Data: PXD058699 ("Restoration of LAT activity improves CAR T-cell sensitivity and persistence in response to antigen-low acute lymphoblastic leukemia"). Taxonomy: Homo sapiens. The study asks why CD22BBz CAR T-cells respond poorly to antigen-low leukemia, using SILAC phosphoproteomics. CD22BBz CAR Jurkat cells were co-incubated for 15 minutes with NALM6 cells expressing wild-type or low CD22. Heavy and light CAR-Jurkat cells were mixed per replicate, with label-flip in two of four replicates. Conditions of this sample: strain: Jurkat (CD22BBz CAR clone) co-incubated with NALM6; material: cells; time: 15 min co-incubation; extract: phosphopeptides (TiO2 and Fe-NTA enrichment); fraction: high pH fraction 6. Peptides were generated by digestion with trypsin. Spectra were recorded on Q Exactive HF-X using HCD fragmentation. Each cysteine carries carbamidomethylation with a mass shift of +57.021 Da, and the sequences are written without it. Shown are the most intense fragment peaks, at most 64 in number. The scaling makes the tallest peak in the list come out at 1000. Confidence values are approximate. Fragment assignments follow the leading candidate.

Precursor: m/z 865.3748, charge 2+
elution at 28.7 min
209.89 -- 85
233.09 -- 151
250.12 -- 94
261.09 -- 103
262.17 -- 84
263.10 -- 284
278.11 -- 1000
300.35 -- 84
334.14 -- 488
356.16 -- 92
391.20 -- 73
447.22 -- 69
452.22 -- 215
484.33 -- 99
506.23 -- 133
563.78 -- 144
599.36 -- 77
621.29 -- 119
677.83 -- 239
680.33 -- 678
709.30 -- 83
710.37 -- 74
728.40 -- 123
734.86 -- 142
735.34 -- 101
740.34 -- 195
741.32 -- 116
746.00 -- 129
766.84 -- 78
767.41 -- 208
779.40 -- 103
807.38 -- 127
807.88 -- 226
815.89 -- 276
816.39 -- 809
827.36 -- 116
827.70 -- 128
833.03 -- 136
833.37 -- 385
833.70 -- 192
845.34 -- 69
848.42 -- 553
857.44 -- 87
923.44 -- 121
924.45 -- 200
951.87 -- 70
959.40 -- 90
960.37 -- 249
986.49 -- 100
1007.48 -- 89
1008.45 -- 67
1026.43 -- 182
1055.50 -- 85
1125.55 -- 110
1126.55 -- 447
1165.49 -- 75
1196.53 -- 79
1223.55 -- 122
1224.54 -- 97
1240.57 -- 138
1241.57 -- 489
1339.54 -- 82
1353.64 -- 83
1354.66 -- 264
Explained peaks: a2 at 250.12; b2-NH3 at 261.09; b2 at 278.11; b3 at 391.20; y4 at 484.33; b4 at 506.23; y10-H3PO4++ at 563.78; y5 at 599.36; y11-H3PO4++ at 621.29; y12-H3PO4++ at 677.83; y6 at 728.40; y13-H3PO4++ at 734.86; b13-H3PO4++ at 741.32; parent-H3PO4++ at 816.39; y7 at 857.44; y8 at 986.49; y9-H3PO4 at 1055.50; y10-H3PO4 at 1126.55; y11-H3PO4 at 1241.57; y11 at 1339.54; y12-H3PO4 at 1354.66
Peptide call: YNLDAS(+79.97)EEEDSNK(+4.03)K(+4.03)
Reliability: confident, 99%
Theoretical neutral mass: 1728.7331 Da
Intensity explained: 40%
Bond coverage: 8 of 13
Taxon: Homo sapiens